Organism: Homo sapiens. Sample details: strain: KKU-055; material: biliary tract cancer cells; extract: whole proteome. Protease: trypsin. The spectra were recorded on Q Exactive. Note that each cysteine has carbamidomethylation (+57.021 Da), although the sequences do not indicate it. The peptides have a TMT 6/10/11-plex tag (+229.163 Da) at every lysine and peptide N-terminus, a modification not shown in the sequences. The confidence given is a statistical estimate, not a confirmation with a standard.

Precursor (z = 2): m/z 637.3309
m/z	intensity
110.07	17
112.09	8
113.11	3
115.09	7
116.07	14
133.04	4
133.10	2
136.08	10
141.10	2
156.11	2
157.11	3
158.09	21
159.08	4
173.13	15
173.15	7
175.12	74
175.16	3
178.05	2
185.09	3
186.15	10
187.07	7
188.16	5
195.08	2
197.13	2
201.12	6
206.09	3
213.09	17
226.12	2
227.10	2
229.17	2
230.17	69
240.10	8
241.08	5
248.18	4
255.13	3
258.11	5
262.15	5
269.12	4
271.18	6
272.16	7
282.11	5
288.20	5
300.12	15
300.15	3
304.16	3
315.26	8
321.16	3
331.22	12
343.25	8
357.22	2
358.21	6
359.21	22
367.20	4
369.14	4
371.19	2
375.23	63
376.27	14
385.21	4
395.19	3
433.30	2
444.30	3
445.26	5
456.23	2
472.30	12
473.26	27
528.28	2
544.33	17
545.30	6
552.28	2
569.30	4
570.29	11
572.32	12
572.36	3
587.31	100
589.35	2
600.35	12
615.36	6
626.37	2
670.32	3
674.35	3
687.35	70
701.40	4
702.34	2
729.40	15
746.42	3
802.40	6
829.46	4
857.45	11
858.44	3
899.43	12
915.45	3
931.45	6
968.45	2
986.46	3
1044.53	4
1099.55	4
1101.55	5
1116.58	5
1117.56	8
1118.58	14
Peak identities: 175.12 = y1; 288.20 = y2; 375.23 = y3; 587.31 = y5; 702.34 = y6; 915.45 = y8; 359.21 = b1; 473.26 = b2; 572.32 = b3; 687.35 = b4; 899.43 = b6; 986.46 = b7; 1099.55 = b8; 157.11 = y1-H2O; 158.09 = y1-NH3; 271.18 = y2-NH3; 357.22 = y3-H2O; 358.21 = y3-NH3; 569.30 = y5-H2O; 570.29 = y5-NH3; 456.23 = b2-NH3; 670.32 = b4-NH3; 968.45 = b7-H2O; 331.22 = a1; 445.26 = a2; 544.33 = a3; 173.13 = int(SL-CO); 185.09 = int(DP-CO); 201.12 = int(SL); 213.09 = int(DP); 282.11 = int(PDS-H2O); 300.12 = int(PDS); 112.09 = Imm-R-NH3; 230.17 = tag ion
Peptide candidates:
#1 ENVDPDSLR (0.99)
Mods: only the fixed ones | Elemental formula: C50[13C]4H89N14[15N]O20 | Precursor mass error: -3.2 ppm | Intensity explained: 64% | Backbone bonds with an ion: 7 of 8 | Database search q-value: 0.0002 | Stretches of unproven order: P5-D6